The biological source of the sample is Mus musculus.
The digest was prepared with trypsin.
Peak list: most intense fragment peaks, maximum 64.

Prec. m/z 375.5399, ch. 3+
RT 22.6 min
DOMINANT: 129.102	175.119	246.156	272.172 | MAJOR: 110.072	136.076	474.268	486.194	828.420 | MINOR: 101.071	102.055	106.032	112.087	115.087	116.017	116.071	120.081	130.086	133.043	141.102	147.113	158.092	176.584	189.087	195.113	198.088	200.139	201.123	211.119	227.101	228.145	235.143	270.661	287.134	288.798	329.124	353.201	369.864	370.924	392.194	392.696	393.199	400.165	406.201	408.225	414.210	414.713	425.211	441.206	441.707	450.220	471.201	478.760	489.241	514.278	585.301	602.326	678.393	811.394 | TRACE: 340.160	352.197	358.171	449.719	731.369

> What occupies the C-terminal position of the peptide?
R (arginine).

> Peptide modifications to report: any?
No, none.

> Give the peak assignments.
175.119 [y1 +R], 585.301 [y5], 828.420 [y8 +TAA], 414.713 [y8 2+], 478.760 [y9 2+ +K], 235.143 [b5 2+], 270.661 [b6 2+ +A], 158.092 [y1-NH3], 287.134 [y2-NH3], 811.394 [y8-NH3], 406.201 [y8-NH3 2+], 141.102 [a2], 369.864 [p-NH3 3+], 102.055 [E immonium], 112.087 [R-NH3 immonium]

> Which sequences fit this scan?
APKTAAPPSER (firm, 98%)

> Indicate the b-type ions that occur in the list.
b5 and b6.

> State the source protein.
Nascent polypeptide-associated complex subunit alpha, muscle-specific form (Naca, P70670), residues 1496 to 1506.

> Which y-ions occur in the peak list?
y1, y5, y8 and y9.

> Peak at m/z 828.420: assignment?
That's y8 at m/z 828.420, in other words the last 8 residues (TAAPPSER), charge 1+.